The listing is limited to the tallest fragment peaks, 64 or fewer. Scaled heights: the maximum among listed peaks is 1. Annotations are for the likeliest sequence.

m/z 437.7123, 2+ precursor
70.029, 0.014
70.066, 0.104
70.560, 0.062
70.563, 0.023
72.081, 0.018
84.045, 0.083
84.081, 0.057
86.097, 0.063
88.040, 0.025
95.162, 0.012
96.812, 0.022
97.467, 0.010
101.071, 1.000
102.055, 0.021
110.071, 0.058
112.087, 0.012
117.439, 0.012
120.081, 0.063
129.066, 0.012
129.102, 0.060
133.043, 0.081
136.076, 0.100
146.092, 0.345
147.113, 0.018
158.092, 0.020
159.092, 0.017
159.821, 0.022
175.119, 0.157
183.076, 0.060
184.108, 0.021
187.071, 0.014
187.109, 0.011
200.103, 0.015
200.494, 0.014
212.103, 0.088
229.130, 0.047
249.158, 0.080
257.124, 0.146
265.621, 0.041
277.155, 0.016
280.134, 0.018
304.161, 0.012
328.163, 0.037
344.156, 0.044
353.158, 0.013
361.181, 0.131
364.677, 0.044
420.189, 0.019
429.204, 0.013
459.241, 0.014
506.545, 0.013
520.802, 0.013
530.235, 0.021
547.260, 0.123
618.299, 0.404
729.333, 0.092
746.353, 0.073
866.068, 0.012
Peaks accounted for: y1 (175.119); y2 (304.161); y3 (361.181); y4 (547.260); y5 (618.299); y6 (746.353); b1 (129.066); b2 (257.124); b3 (328.163); y1-NH3 (158.092); y3-NH3 (344.156); y4-NH3 (530.235); y4-NH3^2 (265.621); y6-NH3 (729.333); y6-H2O^2 (364.677); a1 (101.071); a2 (229.130); int GE (187.071); int QA (200.103); E-H2O immonium (84.045); E immonium (102.055); R-NH3 immonium (112.087); W immonium (159.092)
First choice: [Carbamidomethyl]-AQAWGER [probable, 90%]
PTMs: carbamidomethylation on the N-terminus
Formula: C37H55N13O12
Calculated mass: 873.4093 Da
Share of listed intensity explained: 62%
Bond coverage: 6 of 6
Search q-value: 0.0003
Measured neutral mass: 873.410 Da
Residues the ladder does not order: none

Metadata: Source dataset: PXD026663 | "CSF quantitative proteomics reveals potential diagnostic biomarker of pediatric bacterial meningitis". Derived from Homo sapiens. Peptides were generated by digestion with trypsin. The mass spectrometer used for acquisition was Q Exactive. Note that fragments of known charge are reported as if singly charged.